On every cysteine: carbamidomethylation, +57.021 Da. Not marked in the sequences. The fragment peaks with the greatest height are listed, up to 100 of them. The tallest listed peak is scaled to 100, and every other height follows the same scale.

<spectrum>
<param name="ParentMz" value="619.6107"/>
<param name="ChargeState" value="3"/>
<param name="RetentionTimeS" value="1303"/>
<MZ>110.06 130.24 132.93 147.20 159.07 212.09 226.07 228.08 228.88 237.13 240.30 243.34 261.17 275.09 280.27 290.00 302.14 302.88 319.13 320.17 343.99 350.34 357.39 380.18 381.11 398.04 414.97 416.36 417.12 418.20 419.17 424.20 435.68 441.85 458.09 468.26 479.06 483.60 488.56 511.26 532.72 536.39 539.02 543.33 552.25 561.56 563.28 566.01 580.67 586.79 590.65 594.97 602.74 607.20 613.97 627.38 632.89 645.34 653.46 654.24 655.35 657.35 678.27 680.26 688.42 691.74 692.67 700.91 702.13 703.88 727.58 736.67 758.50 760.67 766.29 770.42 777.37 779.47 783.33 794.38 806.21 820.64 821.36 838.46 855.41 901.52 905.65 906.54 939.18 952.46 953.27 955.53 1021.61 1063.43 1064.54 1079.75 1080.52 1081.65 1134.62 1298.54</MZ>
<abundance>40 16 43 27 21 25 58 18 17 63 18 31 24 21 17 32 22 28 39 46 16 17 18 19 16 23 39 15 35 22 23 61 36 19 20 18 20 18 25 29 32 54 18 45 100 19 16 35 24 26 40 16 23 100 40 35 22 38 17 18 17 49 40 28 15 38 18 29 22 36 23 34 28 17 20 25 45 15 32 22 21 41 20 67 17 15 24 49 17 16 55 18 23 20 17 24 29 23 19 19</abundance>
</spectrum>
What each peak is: 552.25 = b4, 607.20 = y5, 838.46 = y7, 237.13 = b2, 536.39 = y4, 777.37 = b6, 678.27 = y6, 613.97 = p-18^3+, 590.65 = b9^2+, 110.06 = immonium H, 417.12 = y3-18, 1080.52 = y9, 147.20 = y1, 586.79 = y14^3+, 212.09 = b3^2+, 1081.65 = y9 isotope, 159.07 = immonium W, 653.46 = y11^2+, 952.46 = y8
Call: VHWEPQQNCAATQCK (confidence 0.99)
Molecular formula: C77H117N25O25S2 | Calculated monoisotopic mass: 1855.8094 Da | Explained intensity: 28% | Bond coverage: 11 of 14 | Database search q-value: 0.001

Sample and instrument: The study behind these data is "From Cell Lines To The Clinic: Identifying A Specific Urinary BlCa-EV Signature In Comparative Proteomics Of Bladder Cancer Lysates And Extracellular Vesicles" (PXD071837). Organism(s): Homo sapiens. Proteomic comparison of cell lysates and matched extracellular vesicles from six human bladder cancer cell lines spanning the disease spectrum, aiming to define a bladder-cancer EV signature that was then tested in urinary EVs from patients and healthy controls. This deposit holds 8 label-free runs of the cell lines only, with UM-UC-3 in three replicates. The proteins were cleaved with trypsin. Spectra from Orbitrap Eclipse, fragmentation method HCD. Fragment m/z values are accurate only to about 0.5.